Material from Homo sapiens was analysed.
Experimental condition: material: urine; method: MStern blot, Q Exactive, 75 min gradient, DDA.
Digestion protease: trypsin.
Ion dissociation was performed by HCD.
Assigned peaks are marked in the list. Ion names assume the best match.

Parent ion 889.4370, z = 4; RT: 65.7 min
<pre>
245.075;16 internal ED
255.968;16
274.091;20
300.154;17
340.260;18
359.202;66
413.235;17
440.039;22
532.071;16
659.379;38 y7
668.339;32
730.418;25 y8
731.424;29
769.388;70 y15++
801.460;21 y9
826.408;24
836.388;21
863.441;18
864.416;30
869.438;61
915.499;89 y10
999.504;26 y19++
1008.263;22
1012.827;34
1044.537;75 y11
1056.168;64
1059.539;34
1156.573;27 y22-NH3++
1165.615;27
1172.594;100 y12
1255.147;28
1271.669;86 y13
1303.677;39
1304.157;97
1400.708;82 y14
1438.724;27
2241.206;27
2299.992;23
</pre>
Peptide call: [+42.0106]-ISVEDADEPPMFLAPSYIHEVQENAAAGTVVGR 90%
Modifications: acetylation on the N-terminus
Theoretical neutral mass: 3553.7035 Da
Precursor error: +4.3 ppm
Matched intensity: 44%
Protein's organism: Homo sapiens
Neutral mass: 3553.719 Da